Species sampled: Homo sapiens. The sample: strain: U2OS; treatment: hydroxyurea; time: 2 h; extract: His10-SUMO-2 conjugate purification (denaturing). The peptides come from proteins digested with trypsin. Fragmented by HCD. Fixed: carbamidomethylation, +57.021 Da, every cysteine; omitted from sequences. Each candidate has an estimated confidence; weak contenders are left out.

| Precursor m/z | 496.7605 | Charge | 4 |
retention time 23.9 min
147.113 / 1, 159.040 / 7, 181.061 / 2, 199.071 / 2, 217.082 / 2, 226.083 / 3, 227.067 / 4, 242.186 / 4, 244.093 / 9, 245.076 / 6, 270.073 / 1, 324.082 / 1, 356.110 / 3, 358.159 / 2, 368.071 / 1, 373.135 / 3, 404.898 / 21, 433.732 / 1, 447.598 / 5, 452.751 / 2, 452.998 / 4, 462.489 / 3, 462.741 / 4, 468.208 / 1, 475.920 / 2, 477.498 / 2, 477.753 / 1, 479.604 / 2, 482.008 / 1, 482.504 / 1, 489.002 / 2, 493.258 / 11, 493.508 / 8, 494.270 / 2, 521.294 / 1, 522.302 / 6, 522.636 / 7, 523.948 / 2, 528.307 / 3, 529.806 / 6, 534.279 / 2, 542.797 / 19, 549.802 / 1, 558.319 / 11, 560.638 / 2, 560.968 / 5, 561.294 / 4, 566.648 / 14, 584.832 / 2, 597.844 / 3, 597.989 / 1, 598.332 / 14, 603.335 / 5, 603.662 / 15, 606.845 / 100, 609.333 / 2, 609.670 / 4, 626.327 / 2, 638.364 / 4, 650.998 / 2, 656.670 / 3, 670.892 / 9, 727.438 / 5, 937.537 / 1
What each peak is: {"y1": 147.113, "y9^2+": 529.806, "y10^2+": 558.319, "y11^2+": 606.845, "y11^3+": 404.898, "y12^2+": 670.892, "y12^3+": 447.598, "y13^2+": 727.438, "y14^3+": 528.307, "y15^3+": 566.648, "y16^3+": 609.333, "b1": 159.040, "y9-NH3^2+": 521.294, "y10-NH3^2+": 549.802, "y11-H2O^2+": 597.844, "y11-NH3^2+": 598.332, "b2-NH3": 270.073, "int(DE-CO)": 217.082, "int(DE-H2O)": 227.067, "int(LK)": 242.186, "int(QD)": 244.093, "int(DE)": 245.076, "int(DEL)": 358.159, "int(QDE)": 373.135, "y16^3+ 13C": 609.670}
Possible sequences:
#1 [Carbamyl]-DQDELKPGPTNRSRVTK | 99%
Modified residues: carbamylation on the N-terminus
Molecular formula: C81H138N28O30
Theoretical neutral mass: 1983.0134 Da
Precursor error: -0.2 ppm
Share of listed intensity explained: 63%
Bond coverage: 9 of 16
Protein's organism: Homo sapiens